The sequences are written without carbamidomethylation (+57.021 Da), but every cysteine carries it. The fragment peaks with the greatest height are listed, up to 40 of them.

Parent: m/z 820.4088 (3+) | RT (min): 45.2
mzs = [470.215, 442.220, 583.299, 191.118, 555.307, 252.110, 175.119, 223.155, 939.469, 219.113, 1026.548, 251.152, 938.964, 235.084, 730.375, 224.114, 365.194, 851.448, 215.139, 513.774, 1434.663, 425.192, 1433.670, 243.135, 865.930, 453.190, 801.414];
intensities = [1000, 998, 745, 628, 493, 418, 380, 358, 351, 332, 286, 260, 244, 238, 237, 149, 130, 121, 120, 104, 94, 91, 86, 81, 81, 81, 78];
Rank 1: AFNHIFASEITSDGTPAGTPNRR - 0.85
Mods: none; Chemical formula: C106H163N33O35; Calculated mass: 2458.1989 Da; Precursor error: +2.3 ppm; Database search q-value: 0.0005; Residues the ladder does not order: A1-F2, N3-H4, S8-D13, G14-R22
Annotation: b4 at 470.215 | a4 at 442.220 | b5 at 583.299 | a2 at 191.118 | a5 at 555.307 | int(NH) at 252.110 | y1 at 175.119 | int(HI-CO) at 223.155 | y18++ 13C at 939.469 | b2 at 219.113 | y10 at 1026.548 | int(HI) at 251.152 | y18++ at 938.964 | b6 at 730.375 | int(NH-CO) at 224.114 | int(NHI) at 365.194 | y8-NH3 at 851.448 | int(IT) at 215.139 | y10++ at 513.774 | b13 13C at 1434.663 | b13 at 1433.670 | int(EI) at 243.135 | b4-NH3 at 453.190 | b7 at 801.414

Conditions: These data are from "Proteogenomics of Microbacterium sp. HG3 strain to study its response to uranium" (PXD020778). Species: Microbacterium sp. Recorded for this sample: strain: HG3. Digestion enzyme: trypsin. Instrument of acquisition: Q Exactive HF.